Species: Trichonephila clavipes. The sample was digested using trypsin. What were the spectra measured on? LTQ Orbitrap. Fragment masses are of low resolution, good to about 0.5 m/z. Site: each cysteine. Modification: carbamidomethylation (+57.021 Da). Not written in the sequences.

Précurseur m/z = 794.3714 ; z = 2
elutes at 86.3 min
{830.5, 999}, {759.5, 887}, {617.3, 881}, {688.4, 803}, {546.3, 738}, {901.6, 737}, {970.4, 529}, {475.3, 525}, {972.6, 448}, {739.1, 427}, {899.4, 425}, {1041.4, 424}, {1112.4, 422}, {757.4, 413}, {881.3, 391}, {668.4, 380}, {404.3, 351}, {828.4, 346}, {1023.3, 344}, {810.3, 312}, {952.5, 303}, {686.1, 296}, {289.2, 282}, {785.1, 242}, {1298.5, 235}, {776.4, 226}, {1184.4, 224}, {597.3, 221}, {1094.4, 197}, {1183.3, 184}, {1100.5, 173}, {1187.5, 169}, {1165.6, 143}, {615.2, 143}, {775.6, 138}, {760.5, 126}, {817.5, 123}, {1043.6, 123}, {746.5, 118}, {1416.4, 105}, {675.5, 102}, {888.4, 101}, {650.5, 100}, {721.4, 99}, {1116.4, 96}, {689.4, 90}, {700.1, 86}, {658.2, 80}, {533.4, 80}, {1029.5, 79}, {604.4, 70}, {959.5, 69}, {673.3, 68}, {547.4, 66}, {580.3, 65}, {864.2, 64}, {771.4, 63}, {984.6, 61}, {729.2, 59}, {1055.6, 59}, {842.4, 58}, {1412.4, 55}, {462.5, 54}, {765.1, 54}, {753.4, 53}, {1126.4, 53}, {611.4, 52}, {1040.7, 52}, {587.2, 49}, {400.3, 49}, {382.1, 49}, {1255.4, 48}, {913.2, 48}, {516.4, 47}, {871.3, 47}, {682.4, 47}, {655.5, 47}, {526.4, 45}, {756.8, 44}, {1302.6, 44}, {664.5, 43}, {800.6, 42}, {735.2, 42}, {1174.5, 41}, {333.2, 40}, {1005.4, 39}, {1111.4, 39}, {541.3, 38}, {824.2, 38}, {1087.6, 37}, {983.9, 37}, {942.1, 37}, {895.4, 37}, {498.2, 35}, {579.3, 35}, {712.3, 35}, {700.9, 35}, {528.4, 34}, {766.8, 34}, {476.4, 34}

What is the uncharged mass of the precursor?
Neutral mass = 2 × (m/z − 1.00728) = 1586.728 Da.

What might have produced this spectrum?
ELGGDSGAAAAAAAADGGR (confidence 0.99)

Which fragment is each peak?
289.2 y3, 404.3 y4, 475.3 y5, 546.3 y6, 617.3 y7, 688.4 y8, 759.5 y9, 830.5 y10, 901.6 y11, 972.6 y12, 1029.5 y13, 673.3 y17++, 528.4 y6-H2O, 541.3 b6-H2O, 476.4 y5 13C, 547.4 y6 13C, 689.4 y8 13C, 760.5 y9 13C

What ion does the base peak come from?
The m/z 830.5 peak is y10, meaning the last 10 residues (AAAAAADGGR), charge 1+.

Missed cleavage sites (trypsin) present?
Missed cleavages: none.